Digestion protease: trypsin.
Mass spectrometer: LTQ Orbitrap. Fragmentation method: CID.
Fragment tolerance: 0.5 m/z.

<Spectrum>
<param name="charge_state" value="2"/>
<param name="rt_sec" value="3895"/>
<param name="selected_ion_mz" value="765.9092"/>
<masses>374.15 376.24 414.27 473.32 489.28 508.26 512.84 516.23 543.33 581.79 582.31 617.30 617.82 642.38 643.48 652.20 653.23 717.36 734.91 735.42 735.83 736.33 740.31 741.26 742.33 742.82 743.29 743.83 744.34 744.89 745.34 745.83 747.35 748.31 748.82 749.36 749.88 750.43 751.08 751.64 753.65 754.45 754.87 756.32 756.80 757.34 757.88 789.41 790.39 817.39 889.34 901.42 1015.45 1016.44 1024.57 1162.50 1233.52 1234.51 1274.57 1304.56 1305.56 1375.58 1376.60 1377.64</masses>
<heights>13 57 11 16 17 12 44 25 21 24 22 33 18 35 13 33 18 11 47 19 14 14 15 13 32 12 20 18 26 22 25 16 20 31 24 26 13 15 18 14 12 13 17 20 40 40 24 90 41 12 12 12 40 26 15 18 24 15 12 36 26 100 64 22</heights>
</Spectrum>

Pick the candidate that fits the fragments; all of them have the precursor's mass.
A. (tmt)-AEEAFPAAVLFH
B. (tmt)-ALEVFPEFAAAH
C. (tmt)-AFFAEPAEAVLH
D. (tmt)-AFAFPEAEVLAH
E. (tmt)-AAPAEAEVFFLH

B, that is, (tmt)-ALEVFPEFAAAH.

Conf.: confident
Explained peaks: b2 414.27, y5 516.23, b3 543.33, b4 642.38, b4 isotope 643.48, y7 742.33, prec-H2O++ 756.80, b5 789.41, b5 isotope 790.39, y8 889.34, b7 1015.45, b7 isotope 1016.44, b8 1162.50, b9 1233.52, b9 isotope 1234.51, b10 1304.56, b10 isotope 1305.56, b11 1375.58, b11 isotope 1376.60